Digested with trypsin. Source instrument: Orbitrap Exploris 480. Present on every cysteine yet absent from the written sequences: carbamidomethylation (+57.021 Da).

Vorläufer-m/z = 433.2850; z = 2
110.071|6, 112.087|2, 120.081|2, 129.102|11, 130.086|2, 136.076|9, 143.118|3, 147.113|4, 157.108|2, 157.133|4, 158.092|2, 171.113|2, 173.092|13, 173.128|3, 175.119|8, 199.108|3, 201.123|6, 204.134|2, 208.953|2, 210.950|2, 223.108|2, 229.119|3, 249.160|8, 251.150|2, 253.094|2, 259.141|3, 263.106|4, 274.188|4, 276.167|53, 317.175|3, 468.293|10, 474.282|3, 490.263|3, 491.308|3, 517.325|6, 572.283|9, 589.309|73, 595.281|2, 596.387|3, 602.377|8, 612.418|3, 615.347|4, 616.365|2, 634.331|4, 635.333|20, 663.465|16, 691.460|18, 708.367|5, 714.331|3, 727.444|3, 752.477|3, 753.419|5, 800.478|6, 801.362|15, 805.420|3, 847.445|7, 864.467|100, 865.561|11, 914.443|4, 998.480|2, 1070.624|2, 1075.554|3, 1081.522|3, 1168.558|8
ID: LGVKPPVR - 90%
Elemental formula: C40H72N12O9 | Monoisotopic mass: 864.5545 Da | Precursor mass error: +1.1 ppm | Share of listed intensity explained: 9% | Bonds covered: 6 of 7 | Neutral mass: 864.555 Da | Residues whose order the peaks leave open: none
Explained peaks: y1 = 175.119, y2 = 274.188, y4 = 468.293, y5 = 596.387, y7 = 752.477, b2 = 171.113, y1-18 = 157.108, y1-17 = 158.092, a2 = 143.118, precursor = 865.561, Imm-R-17 = 112.087